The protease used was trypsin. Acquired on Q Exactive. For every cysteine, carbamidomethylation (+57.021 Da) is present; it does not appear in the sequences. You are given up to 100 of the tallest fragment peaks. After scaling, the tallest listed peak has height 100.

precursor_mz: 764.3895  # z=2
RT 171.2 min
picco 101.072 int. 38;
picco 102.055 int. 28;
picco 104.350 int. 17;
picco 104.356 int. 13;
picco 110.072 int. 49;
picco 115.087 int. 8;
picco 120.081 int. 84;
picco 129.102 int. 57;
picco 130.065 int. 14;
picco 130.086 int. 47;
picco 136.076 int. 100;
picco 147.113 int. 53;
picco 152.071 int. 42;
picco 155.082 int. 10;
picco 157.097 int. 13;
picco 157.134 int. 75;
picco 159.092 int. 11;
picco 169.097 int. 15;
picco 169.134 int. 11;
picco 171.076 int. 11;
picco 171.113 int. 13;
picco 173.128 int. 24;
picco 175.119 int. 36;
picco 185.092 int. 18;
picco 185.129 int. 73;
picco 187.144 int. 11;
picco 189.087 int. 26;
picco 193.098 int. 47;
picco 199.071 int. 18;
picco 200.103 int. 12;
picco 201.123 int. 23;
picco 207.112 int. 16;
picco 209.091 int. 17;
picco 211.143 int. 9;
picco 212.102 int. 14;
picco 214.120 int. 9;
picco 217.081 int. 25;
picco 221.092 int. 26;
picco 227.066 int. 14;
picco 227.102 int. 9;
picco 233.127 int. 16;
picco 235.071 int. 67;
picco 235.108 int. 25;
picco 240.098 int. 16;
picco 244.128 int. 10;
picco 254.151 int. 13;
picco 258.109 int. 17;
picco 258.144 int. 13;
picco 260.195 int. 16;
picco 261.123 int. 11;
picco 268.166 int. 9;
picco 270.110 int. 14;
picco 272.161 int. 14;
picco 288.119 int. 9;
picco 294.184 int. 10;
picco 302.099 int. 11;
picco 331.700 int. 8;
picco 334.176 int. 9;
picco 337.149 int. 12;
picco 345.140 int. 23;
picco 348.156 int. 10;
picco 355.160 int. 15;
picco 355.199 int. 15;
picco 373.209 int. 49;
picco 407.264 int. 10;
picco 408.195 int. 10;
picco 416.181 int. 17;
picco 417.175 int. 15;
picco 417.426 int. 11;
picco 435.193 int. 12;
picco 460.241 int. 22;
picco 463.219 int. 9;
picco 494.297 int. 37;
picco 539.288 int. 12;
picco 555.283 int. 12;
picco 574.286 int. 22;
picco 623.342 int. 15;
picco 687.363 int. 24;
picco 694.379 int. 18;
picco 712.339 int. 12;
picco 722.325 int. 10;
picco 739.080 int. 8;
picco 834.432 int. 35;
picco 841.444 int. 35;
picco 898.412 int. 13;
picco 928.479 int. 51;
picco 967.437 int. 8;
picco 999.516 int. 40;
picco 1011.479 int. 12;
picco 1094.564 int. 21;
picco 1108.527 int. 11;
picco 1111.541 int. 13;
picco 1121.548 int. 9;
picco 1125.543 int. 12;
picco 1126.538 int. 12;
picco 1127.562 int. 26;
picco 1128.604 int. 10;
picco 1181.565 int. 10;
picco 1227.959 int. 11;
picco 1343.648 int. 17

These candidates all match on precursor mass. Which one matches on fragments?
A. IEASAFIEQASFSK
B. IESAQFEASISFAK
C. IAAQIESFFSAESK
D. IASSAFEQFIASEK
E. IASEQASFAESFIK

The answer is E. b and y ions with a match: 3 for A, 3 for B, 5 for C, 6 for D and 12 for E.

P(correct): 0.99
Explained peaks: 147.113 -> y1, 260.195 -> y2, 407.264 -> y3, 494.297 -> y4, 623.342 -> y5, 694.379 -> y6, 841.444 -> y7, 928.479 -> y8, 999.516 -> y9, 1343.648 -> y12, 185.129 -> b2, 272.161 -> b3, 129.102 -> y1-H2O, 130.086 -> y1-NH3, 555.283 -> y10-H2O^2, 254.151 -> b3-H2O, 157.134 -> a2, 270.110 -> int(ASE-H2O), 288.119 -> int(ASE), 345.140 -> int(SEQ), 348.156 -> int(FAE), 416.181 -> int(ASEQ), 101.072 -> Imm-Q, 102.055 -> Imm-E, 120.081 -> Imm-F